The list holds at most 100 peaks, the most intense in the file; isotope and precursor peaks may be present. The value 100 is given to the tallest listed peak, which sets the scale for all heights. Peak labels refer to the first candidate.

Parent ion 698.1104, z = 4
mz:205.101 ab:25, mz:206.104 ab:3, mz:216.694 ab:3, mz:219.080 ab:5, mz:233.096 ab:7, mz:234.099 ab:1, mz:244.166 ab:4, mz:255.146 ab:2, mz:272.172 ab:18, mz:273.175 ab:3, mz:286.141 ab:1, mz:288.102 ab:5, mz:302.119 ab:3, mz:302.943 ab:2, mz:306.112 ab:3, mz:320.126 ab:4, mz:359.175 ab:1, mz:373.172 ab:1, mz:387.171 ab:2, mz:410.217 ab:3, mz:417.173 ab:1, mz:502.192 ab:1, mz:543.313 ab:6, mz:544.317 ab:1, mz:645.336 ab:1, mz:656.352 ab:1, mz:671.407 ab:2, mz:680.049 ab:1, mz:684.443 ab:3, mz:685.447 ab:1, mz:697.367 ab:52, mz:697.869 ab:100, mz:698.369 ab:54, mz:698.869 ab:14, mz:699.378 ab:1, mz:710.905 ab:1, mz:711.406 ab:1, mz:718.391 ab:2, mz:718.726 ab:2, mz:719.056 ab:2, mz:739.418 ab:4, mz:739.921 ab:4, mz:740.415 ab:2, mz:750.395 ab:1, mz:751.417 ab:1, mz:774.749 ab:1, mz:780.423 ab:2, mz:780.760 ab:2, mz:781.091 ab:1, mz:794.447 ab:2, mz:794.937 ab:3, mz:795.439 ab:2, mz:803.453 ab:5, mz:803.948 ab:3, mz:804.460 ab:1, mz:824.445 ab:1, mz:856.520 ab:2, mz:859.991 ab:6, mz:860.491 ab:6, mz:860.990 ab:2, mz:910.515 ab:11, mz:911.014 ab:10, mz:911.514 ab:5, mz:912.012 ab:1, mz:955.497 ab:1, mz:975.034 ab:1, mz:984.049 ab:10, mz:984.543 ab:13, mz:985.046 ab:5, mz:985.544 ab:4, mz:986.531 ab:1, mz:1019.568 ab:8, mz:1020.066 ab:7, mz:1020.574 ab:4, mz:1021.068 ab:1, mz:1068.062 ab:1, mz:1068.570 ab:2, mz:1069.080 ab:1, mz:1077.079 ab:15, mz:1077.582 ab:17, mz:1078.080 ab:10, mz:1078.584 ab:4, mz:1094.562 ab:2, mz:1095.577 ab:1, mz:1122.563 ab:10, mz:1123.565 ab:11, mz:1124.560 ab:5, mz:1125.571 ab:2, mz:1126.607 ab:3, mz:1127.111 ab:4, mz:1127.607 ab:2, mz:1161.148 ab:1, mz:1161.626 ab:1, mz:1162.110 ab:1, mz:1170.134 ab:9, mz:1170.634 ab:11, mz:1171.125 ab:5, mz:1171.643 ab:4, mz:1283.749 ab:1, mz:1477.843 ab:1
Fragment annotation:
y2 +PK: 244.166
y5 +PTT: 543.313
y6 +K: 671.407
y8 +GK: 856.520
y11 +LWQ: 1283.749
y12++ +H: 710.905
y13 +G: 1477.843
y13++: 739.418
y14++ +Q: 803.453
y15++ +I: 859.991
y16++ +T: 910.515
y17++ +F: 984.049
y18++ +A: 1019.568
y18+++: 680.049
y19++ +D: 1077.079
y19+++: 718.391
y20++ +V: 1126.607
y20+++: 751.417
y21++ +S: 1170.134
y21+++: 780.423
b2 +TM: 233.096
b3 +S: 320.126
y14-H2O++: 794.447
y14-NH3++: 794.937
y17-H2O++: 975.034
y19-H2O++: 1068.062
y19-NH3++: 1068.570
y21-NH3++: 1161.626
b3-H2O: 302.119
a2: 205.101
int. MS: 219.080
int. VDA: 286.141
int. SMS-H2O: 288.102
int. SMS: 306.112
int. SVDA: 373.172
a2 isotope: 206.104
b2 isotope: 234.099
y5 isotope: 544.317
y12++ isotope: 711.406
y19+++ isotope: 718.726
y19+++ 2nd isotope: 719.056
y13++ isotope: 739.921
y21+++ isotope: 780.760
y21+++ 2nd isotope: 781.091
y14-NH3++ isotope: 795.439
y14++ isotope: 803.948
y15++ isotope: 860.491
y15++ 2nd isotope: 860.990
y16++ isotope: 911.014
y16++ 2nd isotope: 911.514
y16++ 3rd isotope: 912.012
y17++ isotope: 984.543
y17++ 2nd isotope: 985.046
y17++ 3rd isotope: 985.544
y18++ isotope: 1020.066
y18++ 2nd isotope: 1020.574
y18++ 3rd isotope: 1021.068
y19-NH3++ isotope: 1069.080
y19++ isotope: 1077.582
y19++ 2nd isotope: 1078.080
y19++ 3rd isotope: 1078.584
y20++ isotope: 1127.111
y20++ 2nd isotope: 1127.607
y21++ isotope: 1170.634
y21++ 2nd isotope: 1171.125
Top hit: TMSMSVDAFTIQGHLWQGKKPTTPK
Reliability: firm, 99%
Alternative assignments: none
Mods: none
Elemental formula: C124H197N33O36S2
Error: +3.0 ppm
Intensity explained: 49%
Backbone bonds with an ion: 17 of 24
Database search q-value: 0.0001
Taxon: Homo sapiens
Observed mass: 2788.412 Da

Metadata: Source species: Homo sapiens. Experimental condition: strain: HEK293; material: cells; extract: FLAG immunoprecipitation. Proteolytic enzyme: trypsin. Fragmentation by HCD; spectra measured on Q Exactive HF.